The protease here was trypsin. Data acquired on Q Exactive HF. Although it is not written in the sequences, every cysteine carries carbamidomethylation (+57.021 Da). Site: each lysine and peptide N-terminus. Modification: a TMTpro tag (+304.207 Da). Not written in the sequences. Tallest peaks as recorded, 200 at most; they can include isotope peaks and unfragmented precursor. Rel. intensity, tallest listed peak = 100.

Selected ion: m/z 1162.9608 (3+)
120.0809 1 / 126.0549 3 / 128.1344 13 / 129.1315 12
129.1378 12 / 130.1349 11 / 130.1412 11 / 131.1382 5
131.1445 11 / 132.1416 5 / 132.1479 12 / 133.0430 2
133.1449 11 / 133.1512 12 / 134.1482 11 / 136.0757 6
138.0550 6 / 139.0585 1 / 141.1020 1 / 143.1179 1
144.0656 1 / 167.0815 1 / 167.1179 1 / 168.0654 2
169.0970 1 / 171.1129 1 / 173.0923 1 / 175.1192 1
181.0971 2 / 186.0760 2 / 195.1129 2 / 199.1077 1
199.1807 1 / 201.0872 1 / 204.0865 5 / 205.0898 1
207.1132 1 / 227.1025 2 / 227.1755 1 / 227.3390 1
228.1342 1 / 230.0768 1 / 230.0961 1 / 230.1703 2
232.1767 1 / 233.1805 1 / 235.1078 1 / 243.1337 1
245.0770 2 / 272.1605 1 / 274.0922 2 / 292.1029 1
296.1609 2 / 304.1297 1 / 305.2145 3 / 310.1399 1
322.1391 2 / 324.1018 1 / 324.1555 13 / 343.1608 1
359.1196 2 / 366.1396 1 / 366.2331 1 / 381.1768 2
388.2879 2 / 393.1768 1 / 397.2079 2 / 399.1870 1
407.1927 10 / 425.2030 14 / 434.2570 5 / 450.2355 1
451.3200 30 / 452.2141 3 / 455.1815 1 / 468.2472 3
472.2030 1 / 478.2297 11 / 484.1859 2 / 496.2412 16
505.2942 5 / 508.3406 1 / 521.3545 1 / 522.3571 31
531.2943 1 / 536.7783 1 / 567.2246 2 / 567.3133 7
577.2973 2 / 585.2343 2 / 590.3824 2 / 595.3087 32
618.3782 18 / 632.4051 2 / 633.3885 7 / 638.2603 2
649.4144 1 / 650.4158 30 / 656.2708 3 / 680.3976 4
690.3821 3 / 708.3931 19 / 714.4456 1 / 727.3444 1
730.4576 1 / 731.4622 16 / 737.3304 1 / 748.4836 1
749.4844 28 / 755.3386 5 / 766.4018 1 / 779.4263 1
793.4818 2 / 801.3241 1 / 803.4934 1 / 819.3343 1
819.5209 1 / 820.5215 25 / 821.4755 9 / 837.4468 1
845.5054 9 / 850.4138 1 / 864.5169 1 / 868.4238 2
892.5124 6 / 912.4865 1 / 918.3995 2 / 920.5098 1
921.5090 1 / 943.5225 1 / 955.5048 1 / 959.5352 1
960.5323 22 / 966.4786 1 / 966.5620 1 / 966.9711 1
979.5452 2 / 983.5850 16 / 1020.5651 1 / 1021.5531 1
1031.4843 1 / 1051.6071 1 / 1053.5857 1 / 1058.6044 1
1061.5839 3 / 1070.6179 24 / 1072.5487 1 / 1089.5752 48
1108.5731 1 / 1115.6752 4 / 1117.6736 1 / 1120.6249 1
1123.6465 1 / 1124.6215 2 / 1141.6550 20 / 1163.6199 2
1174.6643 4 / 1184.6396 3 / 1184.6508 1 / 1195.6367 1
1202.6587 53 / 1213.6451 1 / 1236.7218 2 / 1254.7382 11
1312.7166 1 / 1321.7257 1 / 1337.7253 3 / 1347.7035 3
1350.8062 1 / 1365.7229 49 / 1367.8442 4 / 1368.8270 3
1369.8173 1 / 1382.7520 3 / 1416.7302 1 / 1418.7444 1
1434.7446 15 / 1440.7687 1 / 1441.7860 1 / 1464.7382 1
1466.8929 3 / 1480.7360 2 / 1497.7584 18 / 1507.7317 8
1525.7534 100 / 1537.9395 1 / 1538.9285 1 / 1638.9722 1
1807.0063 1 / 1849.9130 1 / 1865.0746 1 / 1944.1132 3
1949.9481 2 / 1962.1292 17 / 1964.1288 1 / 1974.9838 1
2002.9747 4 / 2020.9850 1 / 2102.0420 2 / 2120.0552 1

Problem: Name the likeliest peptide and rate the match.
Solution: EAILNDEIYCPPETAVLLASYAVQAK
Conf.: very high
Lower-ranked matches: none

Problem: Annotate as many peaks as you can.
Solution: {"128.1344": "reporter ion", "129.1315": "reporter ion", "129.1378": "reporter ion", "130.1349": "reporter ion", "130.1412": "reporter ion", "131.1382": "reporter ion", "131.1445": "reporter ion", "132.1416": "reporter ion", "132.1479": "reporter ion", "133.0430": "immonium C(cam)", "133.1449": "reporter ion", "133.1512": "reporter ion", "134.1482": "reporter ion", "136.0757": "immonium Y", "143.1179": "int AV-CO", "167.1179": "int PP-CO", "171.1129": "int AV", "173.0923": "int TA", "195.1129": "int PP", "199.1077": "int PE-CO", "199.1807": "int IL-CO", "207.1132": "int YA-CO", "227.1025": "int PE", "227.1755": "int IL", "228.1342": "int LN", "230.0768": "int ND", "235.1078": "int YA", "243.1337": "int EI", "245.0770": "int DE", "272.1605": "int TAV", "304.1297": "int ASY-H2O", "305.2145": "cleaved tag", "322.1391": "int ASY", "324.1018": "int YC", "324.1555": "int PPE", "343.1608": "int LND", "359.1196": "int NDE", "393.1768": "int ASYA", "399.1870": "int PETA", "425.2030": "int PPET", "434.2570": "b1", "451.3200": "y1", "472.2030": "int LNDE", "484.1859": "int CPPE", "496.2412": "int PPETA", "505.2942": "b2", "522.3571": "y2", "590.3824": "a3", "595.3087": "int PPETAV", "618.3782": "b3", "632.4051": "y3-H2O", "633.3885": "y3-NH3", "650.4158": "y3", "731.4622": "b4", "749.4844": "y4", "803.4934": "y5-NH3", "820.5215": "y5", "845.5054": "b5", "960.5323": "b6", "966.5620": "y6-NH3", "983.5850": "y6", "1053.5857": "y7-NH3", "1061.5839": "y17++", "1070.6179": "y7", "1072.5487": "b7-NH3", "1089.5752": "b7", "1123.6465": "y8-H2O", "1124.6215": "y8-NH3", "1141.6550": "y8", "1174.6643": "a8", "1184.6396": "b8-H2O", "1202.6587": "b8", "1236.7218": "y9-H2O", "1254.7382": "y9", "1337.7253": "a9", "1347.7035": "b9-H2O", "1350.8062": "y10-NH3", "1365.7229": "b9", "1466.8929": "y11", "1497.7584": "a10", "1507.7317": "b10-H2O", "1525.7534": "b10", "1537.9395": "y12", "1638.9722": "y13", "1865.0746": "y15", "1944.1132": "y16-H2O", "1949.9481": "b14", "1962.1292": "y16", "2002.9747": "b15-H2O", "2020.9850": "b15", "2102.0420": "b16-H2O", "2120.0552": "b16"}

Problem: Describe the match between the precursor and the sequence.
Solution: m/z calculated: 1162.9610. Resulting error: -0.2 ppm.